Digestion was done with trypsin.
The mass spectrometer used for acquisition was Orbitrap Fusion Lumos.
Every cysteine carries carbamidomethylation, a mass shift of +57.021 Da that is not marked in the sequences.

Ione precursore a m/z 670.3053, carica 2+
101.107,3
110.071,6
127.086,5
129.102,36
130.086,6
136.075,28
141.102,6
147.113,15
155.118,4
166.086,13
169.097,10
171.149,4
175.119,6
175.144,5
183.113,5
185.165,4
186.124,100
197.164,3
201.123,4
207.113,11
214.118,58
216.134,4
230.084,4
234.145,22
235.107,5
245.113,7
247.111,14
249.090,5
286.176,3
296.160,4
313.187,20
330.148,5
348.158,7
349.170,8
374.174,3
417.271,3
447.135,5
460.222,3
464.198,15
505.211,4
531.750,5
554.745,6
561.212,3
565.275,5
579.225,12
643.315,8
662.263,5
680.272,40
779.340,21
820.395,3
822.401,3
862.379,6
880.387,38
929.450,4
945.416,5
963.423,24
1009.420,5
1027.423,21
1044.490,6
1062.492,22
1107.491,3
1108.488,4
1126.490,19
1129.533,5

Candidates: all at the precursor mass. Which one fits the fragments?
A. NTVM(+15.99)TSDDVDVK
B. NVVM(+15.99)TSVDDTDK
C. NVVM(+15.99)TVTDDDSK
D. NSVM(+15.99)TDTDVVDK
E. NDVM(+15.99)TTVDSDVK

NVVM(+15.99)TVTDDDSK, choice C. Series b and y, matched ions: 1 for A, 8 for B, 13 for C, 1 for D and 1 for E.

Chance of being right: 99%
Peaks accounted for:
147.113,y1
234.145,y2
349.170,y3
464.198,y4
579.225,y5
680.272,y6
779.340,y7
880.387,y8
1027.423,y9
1126.490,y10
214.118,b2
313.187,b3
460.222,b4
129.102,y1-H2O
130.086,y1-NH3
216.134,y2-H2O
561.212,y5-H2O
662.263,y6-H2O
862.379,y8-H2O
963.423,y9-CH4SO
1009.420,y9-H2O
505.211,y9-H2O++
1062.492,y10-CH4SO
1108.488,y10-H2O
554.745,y10-H2O++
296.160,b3-NH3
643.315,b6-NH3
186.124,a2
183.113,internal-TV-H2O
201.123,internal-TV
247.111,internal-VM(+15.99)
249.090,internal-M(+15.99)T
330.148,internal-VM(+15.99)T-H2O
348.158,internal-VM(+15.99)T
447.135,internal-TDDD
101.107,imm. K